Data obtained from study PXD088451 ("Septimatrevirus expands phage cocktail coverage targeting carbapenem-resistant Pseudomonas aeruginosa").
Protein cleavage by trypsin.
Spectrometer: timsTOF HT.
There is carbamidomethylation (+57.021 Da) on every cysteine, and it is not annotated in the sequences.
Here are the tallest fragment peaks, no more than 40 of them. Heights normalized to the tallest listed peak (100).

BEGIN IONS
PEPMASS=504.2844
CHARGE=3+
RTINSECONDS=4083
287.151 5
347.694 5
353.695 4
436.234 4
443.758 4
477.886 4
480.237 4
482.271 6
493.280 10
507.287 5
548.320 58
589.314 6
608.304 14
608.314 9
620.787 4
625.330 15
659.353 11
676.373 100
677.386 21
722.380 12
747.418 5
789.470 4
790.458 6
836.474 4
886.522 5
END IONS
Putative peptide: QGKPVDPLQYLPR [90%]
Modifications: none
Formula: C69H111N19O19
Calculated monoisotopic mass: 1509.8304 Da
Intensity explained: 73%
Bonds covered: 4 of 12
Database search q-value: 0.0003
Precursor neutral mass: 1509.831 Da
Labelled peaks:
| m/z | ion |
|---|---|
| 548.320 | y4+ |
| 676.373 | y5+ |
| 789.470 | y6+ |
| 886.522 | y7+ |
| 443.758 | y7++ |
| 625.330 | b6+ |
| 722.380 | b7+ |
| 482.271 | b9++ |
| 659.353 | y5-NH3+ |
| 493.280 | b5-NH3+ |
| 608.304 | b6-NH3+ |